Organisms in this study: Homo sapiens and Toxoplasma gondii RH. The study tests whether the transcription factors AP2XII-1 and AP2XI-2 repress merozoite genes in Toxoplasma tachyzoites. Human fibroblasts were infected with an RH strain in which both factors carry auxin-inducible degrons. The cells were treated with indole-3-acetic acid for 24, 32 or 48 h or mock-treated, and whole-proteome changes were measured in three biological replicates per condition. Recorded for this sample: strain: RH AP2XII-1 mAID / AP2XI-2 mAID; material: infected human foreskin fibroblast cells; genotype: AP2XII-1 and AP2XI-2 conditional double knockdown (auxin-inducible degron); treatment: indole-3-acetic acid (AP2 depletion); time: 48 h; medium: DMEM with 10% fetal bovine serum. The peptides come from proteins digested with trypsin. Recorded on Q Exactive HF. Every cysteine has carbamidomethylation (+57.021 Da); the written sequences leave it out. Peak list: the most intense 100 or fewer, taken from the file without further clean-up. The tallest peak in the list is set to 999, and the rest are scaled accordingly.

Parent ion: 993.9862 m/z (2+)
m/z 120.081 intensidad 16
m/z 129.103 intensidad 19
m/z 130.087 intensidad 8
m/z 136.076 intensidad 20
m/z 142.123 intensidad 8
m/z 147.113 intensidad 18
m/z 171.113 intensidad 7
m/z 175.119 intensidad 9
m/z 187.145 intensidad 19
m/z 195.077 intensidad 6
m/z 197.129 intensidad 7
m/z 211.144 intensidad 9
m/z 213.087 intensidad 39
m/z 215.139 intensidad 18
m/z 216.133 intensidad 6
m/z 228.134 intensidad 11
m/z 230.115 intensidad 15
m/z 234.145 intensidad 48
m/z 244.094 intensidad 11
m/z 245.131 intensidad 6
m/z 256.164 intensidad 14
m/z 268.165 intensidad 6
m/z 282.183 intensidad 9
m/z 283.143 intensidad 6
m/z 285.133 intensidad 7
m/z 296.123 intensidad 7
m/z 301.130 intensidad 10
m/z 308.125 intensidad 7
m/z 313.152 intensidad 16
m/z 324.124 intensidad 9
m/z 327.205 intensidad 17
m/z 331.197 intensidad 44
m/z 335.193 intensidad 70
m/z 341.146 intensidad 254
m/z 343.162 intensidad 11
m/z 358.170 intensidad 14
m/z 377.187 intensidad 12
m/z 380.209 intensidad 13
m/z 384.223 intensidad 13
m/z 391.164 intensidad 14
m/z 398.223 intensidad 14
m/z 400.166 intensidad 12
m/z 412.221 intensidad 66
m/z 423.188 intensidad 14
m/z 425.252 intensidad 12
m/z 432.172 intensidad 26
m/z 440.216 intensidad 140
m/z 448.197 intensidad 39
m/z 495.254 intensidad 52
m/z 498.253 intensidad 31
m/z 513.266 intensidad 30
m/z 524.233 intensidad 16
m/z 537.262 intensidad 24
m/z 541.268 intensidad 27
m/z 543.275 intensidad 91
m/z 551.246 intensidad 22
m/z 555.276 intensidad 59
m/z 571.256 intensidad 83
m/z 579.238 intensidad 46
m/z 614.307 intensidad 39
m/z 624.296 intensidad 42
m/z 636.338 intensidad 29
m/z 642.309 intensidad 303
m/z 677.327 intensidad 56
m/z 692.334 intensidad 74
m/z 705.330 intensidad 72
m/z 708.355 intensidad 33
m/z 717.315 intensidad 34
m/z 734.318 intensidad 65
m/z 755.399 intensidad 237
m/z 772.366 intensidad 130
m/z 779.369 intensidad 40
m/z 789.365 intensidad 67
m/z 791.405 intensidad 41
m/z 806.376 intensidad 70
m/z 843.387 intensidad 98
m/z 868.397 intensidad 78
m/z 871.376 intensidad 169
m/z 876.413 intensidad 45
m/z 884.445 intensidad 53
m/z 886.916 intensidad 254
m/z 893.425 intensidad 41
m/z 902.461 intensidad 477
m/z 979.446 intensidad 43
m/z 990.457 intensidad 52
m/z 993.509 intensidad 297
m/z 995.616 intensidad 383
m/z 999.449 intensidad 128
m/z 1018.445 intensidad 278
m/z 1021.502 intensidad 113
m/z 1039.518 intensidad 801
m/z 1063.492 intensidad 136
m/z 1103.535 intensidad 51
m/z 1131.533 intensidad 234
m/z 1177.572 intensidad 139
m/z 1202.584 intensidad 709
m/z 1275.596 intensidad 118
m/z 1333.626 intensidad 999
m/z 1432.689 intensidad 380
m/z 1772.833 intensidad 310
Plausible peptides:
#1 LTPDQVMYHFISGYTSK: 99%
Formula: C91H135N21O27S | Share of listed intensity explained: 63% | Bonds covered: 13 of 16 | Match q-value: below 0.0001 | Order not shown by the fragments: L1-T2, P3-Q5
Annotated peaks: {"120.08": "Imm-F", "129.10": "y1-H2O", "130.09": "y1-NH3", "136.08": "Imm-Y", "147.11": "y1", "187.15": "a2", "197.13": "b2-H2O", "213.09": "internal-PD", "215.14": "b2", "216.13": "y2-H2O", "228.13": "internal-QV", "234.15": "y2", "244.09": "internal-DQ", "285.13": "internal-HF", "301.13": "internal-YH", "308.13": "internal-SGY", "335.19": "y3", "341.15": "internal-PDQ", "343.16": "internal-DQV", "432.17": "internal-MYH", "440.22": "internal-PDQV", "448.20": "internal-YHF", "498.25": "y4", "537.26": "b5-H2O", "555.28": "b5", "571.26": "internal-PDQVM", "579.24": "internal-MYHF", "624.30": "y6-H2O", "636.34": "b6-H2O", "642.31": "y6", "734.32": "internal-PDQVMY", "755.40": "y7", "772.37": "y13-NH3²⁺", "884.45": "y8-H2O", "886.92": "y15²⁺", "902.46": "y8", "1021.50": "y9-H2O", "1039.52": "y9", "1202.58": "y10", "1333.63": "y11", "1432.69": "b12", "1772.83": "y15"}